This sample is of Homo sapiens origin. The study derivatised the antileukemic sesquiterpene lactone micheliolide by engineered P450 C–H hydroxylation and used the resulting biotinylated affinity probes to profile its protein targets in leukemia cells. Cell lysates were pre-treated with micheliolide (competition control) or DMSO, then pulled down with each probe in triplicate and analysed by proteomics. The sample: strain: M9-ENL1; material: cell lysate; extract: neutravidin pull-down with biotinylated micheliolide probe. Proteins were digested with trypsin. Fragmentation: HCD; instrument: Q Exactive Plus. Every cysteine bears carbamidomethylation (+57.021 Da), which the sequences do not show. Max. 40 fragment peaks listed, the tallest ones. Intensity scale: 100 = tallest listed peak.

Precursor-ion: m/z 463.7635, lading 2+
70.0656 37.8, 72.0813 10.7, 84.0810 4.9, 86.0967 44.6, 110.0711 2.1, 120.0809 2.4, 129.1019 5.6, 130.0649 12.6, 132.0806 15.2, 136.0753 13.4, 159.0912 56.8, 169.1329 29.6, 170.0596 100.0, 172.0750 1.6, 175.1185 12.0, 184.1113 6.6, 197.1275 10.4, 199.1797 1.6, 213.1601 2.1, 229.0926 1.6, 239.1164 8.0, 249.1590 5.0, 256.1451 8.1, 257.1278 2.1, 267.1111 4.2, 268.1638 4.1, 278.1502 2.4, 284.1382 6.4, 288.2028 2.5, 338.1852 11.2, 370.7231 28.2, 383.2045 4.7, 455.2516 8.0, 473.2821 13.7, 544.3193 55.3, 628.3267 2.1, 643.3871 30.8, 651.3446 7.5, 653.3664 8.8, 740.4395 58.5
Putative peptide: WPVAGQIR
P(correct): 99%
Mods: none
Molecular formula: C43H67N13O10
Calculated mass: 925.5134 Da
Cleavages seen: 6 of 7
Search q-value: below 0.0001
Species: Homo sapiens
Precursor neutral mass: 925.512 Da
Ions assigned: 740.4395 y7, 159.0912 Imm-W, 544.3193 y5, 86.0967 Imm-L/I, 70.0656 Imm-P, 643.3871 y6, 169.1329 internal PV-CO, 370.7231 y7++, 473.2821 y4, 175.1185 y1, 72.0813 Imm-V, 197.1275 internal PV, 256.1451 a2, 455.2516 p-NH3++, 284.1382 b2, 383.2045 b3, 268.1638 internal PVA, 288.2028 y2